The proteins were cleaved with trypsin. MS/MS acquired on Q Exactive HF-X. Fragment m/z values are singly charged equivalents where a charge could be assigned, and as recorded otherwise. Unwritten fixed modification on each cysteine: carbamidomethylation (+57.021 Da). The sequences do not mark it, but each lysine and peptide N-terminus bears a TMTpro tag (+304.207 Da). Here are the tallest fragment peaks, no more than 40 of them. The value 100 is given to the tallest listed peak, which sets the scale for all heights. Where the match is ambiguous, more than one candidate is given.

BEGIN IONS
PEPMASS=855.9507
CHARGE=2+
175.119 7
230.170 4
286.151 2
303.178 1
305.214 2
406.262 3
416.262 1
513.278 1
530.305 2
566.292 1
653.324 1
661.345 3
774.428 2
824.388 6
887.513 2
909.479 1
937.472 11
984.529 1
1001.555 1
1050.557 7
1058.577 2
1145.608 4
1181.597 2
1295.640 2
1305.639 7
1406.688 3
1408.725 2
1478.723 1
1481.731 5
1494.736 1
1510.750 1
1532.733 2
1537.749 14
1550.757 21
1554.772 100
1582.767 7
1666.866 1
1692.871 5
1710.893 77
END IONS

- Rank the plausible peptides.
  TCSGNLIMNLQR - near certain, 99%

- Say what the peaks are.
  1710.893  precursor
937.472  b6
175.119  y1
1305.639  y11
1050.557  b7
824.388  b5
1145.608  y10
406.262  b1
661.345  y5
1058.577  y9
1181.597  b8
286.151  y2-17
1408.725  b10
887.513  y7
305.214  tag ion
774.428  y6
530.305  y4
1295.640  b9
416.262  y3
984.529  y8-17
566.292  b2
513.278  y4-17
653.324  b3
909.479  a6
1001.555  y8
303.178  y2

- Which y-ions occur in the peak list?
  y1, y2, y3, y4, y5, y6, y7, y8, y9, y10 and y11.

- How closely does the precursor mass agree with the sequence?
  The m/z should be 855.9512 in theory, so the error is -0.5 ppm.

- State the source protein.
  PDZ and LIM domain protein 5 isoform X1 (PDLIM5, A0A9F5IT30), residues 72 to 83.

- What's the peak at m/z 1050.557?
  At m/z 1050.557: b7, corresponding to the first 7 residues (TCSGNLI), charge 1+.